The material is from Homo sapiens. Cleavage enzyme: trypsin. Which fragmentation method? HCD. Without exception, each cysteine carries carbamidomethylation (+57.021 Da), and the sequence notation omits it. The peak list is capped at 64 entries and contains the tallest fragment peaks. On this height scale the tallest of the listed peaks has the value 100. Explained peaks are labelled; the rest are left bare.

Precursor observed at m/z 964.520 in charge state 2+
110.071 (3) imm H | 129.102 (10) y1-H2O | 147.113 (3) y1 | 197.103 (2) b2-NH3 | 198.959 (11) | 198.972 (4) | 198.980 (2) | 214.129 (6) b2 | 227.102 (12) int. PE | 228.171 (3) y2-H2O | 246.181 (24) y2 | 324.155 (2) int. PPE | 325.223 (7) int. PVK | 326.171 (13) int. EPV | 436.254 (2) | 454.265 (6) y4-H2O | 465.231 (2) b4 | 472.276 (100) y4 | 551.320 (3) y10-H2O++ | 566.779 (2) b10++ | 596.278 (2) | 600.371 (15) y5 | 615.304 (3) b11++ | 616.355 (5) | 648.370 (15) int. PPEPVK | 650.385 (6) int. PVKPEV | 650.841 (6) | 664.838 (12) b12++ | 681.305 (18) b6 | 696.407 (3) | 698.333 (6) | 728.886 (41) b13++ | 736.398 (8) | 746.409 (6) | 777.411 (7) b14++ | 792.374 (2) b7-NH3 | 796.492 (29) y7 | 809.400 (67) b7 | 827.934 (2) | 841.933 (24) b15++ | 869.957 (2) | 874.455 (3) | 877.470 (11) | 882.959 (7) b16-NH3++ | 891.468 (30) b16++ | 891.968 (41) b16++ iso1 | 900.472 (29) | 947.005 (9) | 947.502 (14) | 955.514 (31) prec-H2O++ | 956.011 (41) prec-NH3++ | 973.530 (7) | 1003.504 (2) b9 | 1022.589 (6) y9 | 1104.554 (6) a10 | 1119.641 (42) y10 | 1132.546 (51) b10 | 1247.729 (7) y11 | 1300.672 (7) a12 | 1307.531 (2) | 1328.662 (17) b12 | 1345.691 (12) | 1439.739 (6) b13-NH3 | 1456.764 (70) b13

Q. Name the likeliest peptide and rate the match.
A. GRHNSEKPPEPVKPEVK - confident